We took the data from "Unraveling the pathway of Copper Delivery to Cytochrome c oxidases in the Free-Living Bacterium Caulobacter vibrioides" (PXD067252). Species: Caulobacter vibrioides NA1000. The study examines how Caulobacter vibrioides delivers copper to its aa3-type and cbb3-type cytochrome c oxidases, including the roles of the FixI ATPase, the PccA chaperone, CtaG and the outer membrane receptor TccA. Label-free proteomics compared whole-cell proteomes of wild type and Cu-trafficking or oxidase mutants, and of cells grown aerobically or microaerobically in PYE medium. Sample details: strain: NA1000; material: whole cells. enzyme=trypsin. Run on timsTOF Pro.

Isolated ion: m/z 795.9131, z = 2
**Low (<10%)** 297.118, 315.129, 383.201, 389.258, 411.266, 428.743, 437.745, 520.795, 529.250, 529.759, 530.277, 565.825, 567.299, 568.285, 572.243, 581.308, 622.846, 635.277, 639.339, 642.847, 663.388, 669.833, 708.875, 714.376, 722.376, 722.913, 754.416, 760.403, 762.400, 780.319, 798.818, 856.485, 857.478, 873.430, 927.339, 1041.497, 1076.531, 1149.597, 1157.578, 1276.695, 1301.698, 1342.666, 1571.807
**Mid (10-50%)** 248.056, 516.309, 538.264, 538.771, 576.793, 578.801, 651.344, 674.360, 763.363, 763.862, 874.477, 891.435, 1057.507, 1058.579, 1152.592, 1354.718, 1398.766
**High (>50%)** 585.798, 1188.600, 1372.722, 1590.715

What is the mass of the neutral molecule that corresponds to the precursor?
1589.812 Da, which is the difference m/z − 1.00728 multiplied by 2.

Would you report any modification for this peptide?
Modifications to report: none.

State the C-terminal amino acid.
Glutamate, written E.

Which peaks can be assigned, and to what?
[(516.309, "y5"), (1276.695, "y12"), (674.360, "y13++"), (315.129, "b4"), (568.285, "b6"), (762.400, "b8"), (891.435, "b9"), (538.264, "b11++"), (1188.600, "b12"), (1301.698, "b13"), (651.344, "b13++"), (1372.722, "b14"), (722.376, "b15++"), (581.308, "y11-H2O++"), (297.118, "b4-H2O"), (873.430, "b9-H2O"), (1057.507, "b11-H2O"), (529.250, "b11-H2O++"), (529.759, "b11-NH3++"), (585.798, "b12-H2O++"), (1354.718, "b14-H2O")]

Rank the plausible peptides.
EGGAPRPPEPSLIAAE (99%)